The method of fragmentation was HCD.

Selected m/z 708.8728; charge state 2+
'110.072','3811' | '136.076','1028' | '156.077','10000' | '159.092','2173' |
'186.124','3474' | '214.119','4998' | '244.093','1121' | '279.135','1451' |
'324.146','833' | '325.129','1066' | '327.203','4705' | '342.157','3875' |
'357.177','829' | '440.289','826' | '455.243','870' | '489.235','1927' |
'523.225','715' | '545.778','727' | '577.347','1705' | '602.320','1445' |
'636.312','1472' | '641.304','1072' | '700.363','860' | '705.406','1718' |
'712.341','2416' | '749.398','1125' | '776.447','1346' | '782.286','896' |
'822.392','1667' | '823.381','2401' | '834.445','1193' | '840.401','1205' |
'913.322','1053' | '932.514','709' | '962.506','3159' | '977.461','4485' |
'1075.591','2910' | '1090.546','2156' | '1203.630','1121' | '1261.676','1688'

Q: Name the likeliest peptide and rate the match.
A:
1. NVLLHQAGEIWH [confident, 99%]

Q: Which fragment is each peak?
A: y1 at 156.077, y2 at 342.157, y3 at 455.243, y5 at 641.304, y6 at 712.341, y7 at 840.401, y8 at 977.461, y8(2+) at 489.235, y9 at 1090.546, y9(2+) at 545.778, y10 at 1203.630, y10(2+) at 602.320, b2 at 214.119, b3 at 327.203, b4 at 440.289, b5 at 577.347, b6 at 705.406, b7 at 776.447, b9 at 962.506, b10 at 1075.591, b11 at 1261.676, y2-18 at 324.146, y7-18 at 822.392, y7-17 at 823.381, a2 at 186.124, p-17(2+) at 700.363, H immonium at 110.072, W immonium at 159.092

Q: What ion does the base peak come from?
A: The peak at m/z 156.077 is assigned to y1, which represents the last residue (H), charge 1+.

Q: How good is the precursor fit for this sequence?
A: The calculated value is m/z 708.8728, and the resulting error is 0.0 ppm.

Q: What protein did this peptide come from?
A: EARP and GARP complex-interacting protein 1 (EIPR1, Q53HC9), residues 58 to 69.